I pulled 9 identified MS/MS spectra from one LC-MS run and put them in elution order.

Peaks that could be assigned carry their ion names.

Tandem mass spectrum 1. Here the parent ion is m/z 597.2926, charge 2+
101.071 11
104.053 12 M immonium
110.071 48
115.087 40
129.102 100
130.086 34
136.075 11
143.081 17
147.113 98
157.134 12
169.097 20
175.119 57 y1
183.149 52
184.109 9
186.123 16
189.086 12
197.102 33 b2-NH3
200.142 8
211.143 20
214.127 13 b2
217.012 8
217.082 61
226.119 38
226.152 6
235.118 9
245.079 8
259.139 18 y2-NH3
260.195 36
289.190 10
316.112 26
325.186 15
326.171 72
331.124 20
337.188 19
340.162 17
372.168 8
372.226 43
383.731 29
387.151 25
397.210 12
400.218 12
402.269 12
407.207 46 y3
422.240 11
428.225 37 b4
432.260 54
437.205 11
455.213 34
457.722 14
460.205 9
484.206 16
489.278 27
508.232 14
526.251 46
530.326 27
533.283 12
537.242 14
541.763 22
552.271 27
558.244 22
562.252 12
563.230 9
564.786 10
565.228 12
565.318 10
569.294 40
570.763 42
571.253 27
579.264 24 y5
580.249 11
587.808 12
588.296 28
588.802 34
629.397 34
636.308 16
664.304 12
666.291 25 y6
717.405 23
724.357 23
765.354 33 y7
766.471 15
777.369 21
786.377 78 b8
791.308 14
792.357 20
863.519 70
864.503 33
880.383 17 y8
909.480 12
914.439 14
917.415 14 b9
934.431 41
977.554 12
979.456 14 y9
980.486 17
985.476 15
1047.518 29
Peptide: GRVDVSGDMTR isolated at M+1 [near certain]
Cleavages seen: 8 of 10 | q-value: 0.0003 | Observed mass: 1192.571 Da (M+1 peak)

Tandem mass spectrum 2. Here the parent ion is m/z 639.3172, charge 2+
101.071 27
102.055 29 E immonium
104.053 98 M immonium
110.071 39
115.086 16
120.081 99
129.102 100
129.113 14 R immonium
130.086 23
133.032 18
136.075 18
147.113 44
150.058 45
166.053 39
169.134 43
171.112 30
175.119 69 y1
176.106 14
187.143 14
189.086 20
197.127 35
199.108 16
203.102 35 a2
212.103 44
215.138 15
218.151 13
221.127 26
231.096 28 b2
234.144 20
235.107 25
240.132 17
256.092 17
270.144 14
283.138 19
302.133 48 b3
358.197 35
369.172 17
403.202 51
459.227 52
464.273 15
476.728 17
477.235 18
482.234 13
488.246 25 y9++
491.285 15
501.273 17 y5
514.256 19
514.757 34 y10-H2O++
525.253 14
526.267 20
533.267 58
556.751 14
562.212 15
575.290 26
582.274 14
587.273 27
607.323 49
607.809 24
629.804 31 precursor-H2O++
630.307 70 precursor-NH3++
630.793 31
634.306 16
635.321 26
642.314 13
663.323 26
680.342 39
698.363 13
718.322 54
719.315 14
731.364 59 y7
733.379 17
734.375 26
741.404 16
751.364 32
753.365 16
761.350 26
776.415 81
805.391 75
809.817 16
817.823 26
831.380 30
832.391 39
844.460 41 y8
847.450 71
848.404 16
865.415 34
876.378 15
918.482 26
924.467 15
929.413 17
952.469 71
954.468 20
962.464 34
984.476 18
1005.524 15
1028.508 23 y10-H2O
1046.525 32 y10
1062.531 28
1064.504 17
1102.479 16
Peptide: TEAMLTEAGPTR isolated at M+1 [near certain]
Cleavages seen: 6 of 11 | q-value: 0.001 | Observed mass: 1276.620 Da (M+1 peak)

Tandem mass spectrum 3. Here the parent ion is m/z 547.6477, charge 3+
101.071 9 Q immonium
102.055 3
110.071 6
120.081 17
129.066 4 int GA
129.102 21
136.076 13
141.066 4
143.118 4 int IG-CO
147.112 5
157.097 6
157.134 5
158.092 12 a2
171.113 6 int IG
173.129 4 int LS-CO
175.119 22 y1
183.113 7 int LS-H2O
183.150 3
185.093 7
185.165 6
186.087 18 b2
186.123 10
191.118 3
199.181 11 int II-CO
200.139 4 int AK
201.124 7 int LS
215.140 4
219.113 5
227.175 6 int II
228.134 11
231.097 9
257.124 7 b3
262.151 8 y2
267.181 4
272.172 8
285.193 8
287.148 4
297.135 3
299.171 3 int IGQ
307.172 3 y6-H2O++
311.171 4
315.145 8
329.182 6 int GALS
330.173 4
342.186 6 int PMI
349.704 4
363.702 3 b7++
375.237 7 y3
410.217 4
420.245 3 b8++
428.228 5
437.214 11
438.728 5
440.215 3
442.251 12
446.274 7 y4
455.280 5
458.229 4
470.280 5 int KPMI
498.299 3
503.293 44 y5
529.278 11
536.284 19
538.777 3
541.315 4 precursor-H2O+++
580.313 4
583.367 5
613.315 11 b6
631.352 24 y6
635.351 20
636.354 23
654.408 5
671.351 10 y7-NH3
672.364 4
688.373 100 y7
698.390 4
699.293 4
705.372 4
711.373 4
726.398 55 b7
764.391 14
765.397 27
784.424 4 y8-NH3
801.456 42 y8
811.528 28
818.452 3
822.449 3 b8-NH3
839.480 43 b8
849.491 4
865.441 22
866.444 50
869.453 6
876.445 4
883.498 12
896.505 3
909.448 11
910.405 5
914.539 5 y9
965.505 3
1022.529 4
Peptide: NAAKPMIIIGQGALSR isolated at M+1 [near certain]
Cleavages seen: 12 of 15 | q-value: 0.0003 | Observed mass: 1639.921 Da (M+1 peak)

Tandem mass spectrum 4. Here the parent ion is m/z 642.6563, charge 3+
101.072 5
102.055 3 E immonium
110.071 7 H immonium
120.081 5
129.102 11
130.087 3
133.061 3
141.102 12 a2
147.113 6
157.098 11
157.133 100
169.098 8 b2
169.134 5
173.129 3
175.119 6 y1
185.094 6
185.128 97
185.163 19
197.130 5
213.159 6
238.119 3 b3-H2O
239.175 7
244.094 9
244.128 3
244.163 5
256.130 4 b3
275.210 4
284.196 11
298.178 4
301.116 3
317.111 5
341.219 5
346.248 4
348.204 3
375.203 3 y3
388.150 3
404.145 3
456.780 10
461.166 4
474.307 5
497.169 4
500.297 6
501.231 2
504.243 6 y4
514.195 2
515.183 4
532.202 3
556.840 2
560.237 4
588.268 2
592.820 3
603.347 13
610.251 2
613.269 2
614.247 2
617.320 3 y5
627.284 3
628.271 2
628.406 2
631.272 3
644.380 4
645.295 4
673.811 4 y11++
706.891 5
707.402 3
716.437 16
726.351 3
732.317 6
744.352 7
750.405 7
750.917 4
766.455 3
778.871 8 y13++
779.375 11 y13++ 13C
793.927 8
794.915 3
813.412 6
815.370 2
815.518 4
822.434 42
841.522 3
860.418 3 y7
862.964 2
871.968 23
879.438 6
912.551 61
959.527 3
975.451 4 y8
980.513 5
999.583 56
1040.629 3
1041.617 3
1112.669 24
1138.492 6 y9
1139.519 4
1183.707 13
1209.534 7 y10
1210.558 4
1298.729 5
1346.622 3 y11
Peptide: APSIPIHAYDENIEAER isolated at M+1 [very likely]
Cleavages seen: 12 of 16 | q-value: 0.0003 | Observed mass: 1924.947 Da (M+1 peak)

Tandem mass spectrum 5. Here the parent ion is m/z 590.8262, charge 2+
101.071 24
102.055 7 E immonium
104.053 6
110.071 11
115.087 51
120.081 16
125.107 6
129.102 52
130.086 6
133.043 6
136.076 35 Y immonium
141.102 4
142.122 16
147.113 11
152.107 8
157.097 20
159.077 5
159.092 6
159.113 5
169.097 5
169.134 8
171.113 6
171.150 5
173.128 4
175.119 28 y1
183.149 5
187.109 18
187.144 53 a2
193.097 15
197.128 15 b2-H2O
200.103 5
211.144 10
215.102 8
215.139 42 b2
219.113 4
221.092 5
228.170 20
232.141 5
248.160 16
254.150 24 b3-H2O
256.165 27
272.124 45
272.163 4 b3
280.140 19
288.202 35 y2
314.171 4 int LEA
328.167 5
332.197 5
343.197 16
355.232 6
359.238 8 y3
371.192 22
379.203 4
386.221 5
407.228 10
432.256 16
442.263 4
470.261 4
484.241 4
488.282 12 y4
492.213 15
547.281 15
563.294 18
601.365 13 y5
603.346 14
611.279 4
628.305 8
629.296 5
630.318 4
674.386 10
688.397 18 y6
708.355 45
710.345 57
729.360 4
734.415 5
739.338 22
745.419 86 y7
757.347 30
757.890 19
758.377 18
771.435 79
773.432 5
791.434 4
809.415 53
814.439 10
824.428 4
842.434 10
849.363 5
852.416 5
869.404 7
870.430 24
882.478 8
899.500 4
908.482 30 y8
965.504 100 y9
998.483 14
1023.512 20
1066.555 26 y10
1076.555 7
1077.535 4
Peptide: LTGYGSLEALR isolated at M+1 [near certain]
Cleavages seen: 10 of 10 | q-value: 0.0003 | Observed mass: 1179.638 Da (M+1 peak)

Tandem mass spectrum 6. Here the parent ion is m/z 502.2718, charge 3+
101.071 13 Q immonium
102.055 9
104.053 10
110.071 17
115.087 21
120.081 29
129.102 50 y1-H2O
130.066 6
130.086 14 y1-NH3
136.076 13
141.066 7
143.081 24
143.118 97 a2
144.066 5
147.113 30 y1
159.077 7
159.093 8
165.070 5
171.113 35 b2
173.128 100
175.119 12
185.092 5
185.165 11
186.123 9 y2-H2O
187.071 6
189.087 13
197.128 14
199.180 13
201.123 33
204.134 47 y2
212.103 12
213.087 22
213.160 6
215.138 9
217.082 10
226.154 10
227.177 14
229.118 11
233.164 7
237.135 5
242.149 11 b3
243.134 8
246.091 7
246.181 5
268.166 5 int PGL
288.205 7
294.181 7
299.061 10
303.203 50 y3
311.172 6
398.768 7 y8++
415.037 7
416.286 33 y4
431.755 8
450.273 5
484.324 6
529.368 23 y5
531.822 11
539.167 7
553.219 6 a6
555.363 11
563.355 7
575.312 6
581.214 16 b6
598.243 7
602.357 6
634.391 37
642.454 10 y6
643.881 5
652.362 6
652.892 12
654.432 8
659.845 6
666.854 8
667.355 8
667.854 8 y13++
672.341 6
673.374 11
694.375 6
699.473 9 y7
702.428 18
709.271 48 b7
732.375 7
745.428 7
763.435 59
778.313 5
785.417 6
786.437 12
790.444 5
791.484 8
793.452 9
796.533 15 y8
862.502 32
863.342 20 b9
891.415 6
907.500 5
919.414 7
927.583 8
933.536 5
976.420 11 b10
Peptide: AVADAEQPGLIIVGK + an aluminium ion in place of three protons (+23.958 Da) (site open) [very likely]
Observed mass: 1503.794 Da

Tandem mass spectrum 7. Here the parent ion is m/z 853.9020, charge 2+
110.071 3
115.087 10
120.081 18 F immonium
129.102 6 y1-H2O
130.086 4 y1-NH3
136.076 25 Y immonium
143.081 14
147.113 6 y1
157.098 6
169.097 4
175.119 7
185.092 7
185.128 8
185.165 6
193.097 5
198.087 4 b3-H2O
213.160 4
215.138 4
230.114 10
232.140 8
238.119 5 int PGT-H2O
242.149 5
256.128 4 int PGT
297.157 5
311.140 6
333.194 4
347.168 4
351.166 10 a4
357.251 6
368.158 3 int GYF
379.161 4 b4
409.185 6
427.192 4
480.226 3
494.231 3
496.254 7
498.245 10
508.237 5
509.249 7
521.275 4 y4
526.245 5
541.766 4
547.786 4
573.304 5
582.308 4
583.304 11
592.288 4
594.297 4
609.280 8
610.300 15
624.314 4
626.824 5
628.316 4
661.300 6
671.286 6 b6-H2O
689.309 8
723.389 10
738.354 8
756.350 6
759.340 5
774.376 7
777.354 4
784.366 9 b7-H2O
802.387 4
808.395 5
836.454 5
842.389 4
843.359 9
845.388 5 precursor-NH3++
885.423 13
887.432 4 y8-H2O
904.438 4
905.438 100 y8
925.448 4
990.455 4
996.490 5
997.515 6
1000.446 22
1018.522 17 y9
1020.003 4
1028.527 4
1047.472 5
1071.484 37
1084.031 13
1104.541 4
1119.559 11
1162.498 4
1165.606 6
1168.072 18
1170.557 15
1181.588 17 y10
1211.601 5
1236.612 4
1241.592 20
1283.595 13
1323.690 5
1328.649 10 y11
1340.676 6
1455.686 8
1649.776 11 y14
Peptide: GTGYFYIPGTETC[+57.0215]LK [near certain]
Cleavages seen: 7 of 14 | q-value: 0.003 | Observed mass: 1705.789 Da

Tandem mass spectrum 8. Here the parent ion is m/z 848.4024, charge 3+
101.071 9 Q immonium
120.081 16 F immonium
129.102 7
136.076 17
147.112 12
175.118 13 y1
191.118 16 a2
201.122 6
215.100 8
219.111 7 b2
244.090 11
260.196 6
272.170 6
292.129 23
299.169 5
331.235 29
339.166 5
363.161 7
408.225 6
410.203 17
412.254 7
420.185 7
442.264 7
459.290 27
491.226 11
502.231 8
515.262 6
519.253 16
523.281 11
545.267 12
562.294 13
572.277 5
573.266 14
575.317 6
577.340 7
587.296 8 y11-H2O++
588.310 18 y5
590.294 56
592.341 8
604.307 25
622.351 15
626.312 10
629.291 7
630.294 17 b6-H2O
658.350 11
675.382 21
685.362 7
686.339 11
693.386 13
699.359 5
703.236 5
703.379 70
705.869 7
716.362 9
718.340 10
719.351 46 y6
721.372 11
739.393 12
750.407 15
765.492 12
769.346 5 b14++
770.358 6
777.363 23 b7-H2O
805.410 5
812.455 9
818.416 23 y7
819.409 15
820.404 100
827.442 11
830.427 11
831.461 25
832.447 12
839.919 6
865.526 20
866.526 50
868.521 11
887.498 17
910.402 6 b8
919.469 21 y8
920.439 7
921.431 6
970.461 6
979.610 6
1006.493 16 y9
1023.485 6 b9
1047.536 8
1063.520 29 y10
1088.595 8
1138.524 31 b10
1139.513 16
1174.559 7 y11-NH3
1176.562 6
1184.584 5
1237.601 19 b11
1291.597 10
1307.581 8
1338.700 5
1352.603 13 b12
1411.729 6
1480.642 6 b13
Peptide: AFDGTRFDLDVDQGSTVMENAVR [near certain]
Cleavages seen: 13 of 22 | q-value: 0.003 | Observed mass: 2542.185 Da

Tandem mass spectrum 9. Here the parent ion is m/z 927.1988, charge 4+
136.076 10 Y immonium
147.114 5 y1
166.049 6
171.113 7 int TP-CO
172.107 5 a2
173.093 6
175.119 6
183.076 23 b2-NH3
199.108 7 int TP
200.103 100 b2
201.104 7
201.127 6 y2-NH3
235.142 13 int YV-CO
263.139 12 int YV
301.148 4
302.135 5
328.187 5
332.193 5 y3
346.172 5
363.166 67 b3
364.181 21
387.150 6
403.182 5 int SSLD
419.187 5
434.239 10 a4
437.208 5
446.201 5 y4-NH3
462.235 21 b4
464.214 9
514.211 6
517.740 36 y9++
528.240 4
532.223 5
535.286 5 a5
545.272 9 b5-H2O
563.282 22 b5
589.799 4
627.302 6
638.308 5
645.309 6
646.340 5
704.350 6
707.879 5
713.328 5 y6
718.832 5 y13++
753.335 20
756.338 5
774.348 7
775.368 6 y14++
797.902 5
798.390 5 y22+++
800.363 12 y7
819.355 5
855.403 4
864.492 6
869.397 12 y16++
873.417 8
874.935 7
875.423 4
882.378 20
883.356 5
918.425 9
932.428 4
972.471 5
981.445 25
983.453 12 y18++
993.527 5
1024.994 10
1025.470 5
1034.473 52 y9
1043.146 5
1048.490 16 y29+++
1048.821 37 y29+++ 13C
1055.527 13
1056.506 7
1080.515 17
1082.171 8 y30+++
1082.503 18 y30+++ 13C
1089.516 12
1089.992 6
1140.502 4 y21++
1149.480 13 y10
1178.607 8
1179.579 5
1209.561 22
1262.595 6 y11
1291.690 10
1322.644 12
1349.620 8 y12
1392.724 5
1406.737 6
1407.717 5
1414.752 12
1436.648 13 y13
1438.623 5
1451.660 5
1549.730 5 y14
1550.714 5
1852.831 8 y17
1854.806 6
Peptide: AQYVTPPAEDKLIENAIN[+0.9840]GMLSSLDPHSSYMNAK [very likely]
Cleavages seen: 19 of 33 | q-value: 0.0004 | Observed mass: 3704.766 Da

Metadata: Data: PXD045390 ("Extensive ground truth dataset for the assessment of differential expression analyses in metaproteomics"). Enzyme: trypsin. For these measurements the instrument was Orbitrap Exploris 480 and fragmentation was done by HCD.